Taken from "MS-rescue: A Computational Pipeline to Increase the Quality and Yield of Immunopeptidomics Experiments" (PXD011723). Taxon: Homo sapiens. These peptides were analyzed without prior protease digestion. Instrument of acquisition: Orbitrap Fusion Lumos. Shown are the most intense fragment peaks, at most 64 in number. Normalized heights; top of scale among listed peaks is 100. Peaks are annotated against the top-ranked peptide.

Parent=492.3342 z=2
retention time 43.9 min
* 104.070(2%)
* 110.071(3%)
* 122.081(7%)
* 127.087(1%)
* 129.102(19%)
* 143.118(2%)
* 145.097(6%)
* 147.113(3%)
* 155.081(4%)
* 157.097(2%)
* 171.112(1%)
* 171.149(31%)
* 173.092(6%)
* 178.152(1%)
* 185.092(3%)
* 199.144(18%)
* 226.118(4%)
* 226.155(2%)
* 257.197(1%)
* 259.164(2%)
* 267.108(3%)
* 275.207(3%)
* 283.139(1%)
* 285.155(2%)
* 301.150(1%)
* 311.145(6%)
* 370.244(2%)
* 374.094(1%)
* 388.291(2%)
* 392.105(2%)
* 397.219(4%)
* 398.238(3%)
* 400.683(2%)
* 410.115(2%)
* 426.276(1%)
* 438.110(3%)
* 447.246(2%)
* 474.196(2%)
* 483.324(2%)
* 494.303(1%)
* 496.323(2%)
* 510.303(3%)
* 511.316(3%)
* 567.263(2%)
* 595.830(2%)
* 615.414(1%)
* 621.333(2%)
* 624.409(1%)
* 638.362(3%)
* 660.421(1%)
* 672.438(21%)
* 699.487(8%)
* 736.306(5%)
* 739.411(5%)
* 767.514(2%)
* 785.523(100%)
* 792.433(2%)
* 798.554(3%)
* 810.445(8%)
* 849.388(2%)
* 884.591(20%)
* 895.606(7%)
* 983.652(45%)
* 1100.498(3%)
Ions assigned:
  147.113 y1+ +K
  275.207 y2+ +K
  388.291 y3+ +I
  615.414 y5+ +NI
  672.438 y6+ +G
  785.523 y7+ +L
  884.591 y8+ +V
  199.144 b2+ +VV
  129.102 y1-H2O+
  257.197 y2-H2O+
  171.149 a2+
  483.324 parent-H2O++
  143.118 LG-CO internal
  171.112 LG internal
  285.155 LGN internal
  398.238 LGNI internal
Top hit: VVLGNIIKK
Est. probability: 0.99
Elemental formula: C46H86N12O11
Monoisotopic mass: 982.6539 Da
Share of listed intensity explained: 56%
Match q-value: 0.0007
From protein: Voltage-gated potassium channel subunit beta-2 (KCNAB2, Q13303)
Location: 97-105
Taxon: Homo sapiens